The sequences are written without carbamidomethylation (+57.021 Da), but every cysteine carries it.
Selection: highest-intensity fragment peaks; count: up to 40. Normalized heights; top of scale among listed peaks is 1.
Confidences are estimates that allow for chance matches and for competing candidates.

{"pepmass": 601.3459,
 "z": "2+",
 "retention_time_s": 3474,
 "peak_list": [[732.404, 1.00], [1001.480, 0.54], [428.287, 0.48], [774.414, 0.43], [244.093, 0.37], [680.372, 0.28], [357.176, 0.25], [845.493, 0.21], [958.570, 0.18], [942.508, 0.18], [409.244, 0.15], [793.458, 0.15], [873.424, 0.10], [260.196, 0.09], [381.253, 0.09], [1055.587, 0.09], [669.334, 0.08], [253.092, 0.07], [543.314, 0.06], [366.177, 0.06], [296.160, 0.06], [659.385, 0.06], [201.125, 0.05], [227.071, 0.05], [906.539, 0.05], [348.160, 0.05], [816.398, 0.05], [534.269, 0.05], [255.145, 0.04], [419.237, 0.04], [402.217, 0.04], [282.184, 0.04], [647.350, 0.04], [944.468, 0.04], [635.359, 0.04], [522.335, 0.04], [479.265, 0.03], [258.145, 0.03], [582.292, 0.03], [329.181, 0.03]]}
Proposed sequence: (pyro)-QAILLHDPAIK, probable
Monoisotopic mass: 1200.6867 Da
Intensity explained: 37%
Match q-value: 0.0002
Stretches of unproven order: Q1-I3, P8-A9
Peak annotations:
mz,ion
260.196,y2
428.287,y4
543.314,y5
680.372,y6
793.458,y7
906.539,y8
296.160,b3
409.244,b4
659.385,b6
774.414,b7
942.508,b9
1055.587,b10
366.177,internal LHD

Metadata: The biological material was derived from Oncorhynchus mykiss. Recorded for this sample: material: posterior intestinal mucosa; treatment: Yersinia ruckeri biotype 2 (A7959-11) bath exposure; time: 3 days post exposure; extract: FASP tryptic digest. For digestion, trypsin was used. Note that the instrument was TripleTOF 5600.